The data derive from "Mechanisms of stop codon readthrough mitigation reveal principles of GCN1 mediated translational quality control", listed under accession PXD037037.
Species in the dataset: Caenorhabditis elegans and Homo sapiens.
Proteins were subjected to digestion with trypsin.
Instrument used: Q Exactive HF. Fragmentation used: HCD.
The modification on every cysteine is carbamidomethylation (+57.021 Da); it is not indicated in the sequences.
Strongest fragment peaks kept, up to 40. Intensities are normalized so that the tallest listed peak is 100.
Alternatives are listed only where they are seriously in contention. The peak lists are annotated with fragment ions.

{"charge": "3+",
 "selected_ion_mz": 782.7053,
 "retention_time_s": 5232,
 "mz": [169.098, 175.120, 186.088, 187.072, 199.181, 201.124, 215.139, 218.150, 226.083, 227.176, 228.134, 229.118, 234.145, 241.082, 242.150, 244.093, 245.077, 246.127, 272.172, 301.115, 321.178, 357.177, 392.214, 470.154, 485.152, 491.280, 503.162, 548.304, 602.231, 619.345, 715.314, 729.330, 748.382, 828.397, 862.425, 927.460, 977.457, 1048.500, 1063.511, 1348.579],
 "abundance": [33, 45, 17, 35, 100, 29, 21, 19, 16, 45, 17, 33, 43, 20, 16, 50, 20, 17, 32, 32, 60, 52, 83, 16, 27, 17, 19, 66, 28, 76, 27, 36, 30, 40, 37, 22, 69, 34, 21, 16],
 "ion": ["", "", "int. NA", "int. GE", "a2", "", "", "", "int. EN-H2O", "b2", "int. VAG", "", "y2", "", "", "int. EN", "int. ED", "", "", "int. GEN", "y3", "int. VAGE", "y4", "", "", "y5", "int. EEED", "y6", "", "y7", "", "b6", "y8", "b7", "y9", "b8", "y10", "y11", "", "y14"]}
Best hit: LIEEEDVVAGENADNEAGVASSK
Confidence: secure, 99%
PTMs: none; Elemental formula: C96H156N26O42; Precursor mass error: +3.0 ppm; Share of listed intensity explained: 73%; Backbone bonds with an ion: 15 of 22; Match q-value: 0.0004; Protein match: Small-subunit processome Utp12 domain-containing protein (CELE_F13H8.2, Q19433); Neutral mass: 2345.094 Da; Order not shown by the fragments: E3-D6, G10-N12, S22-K23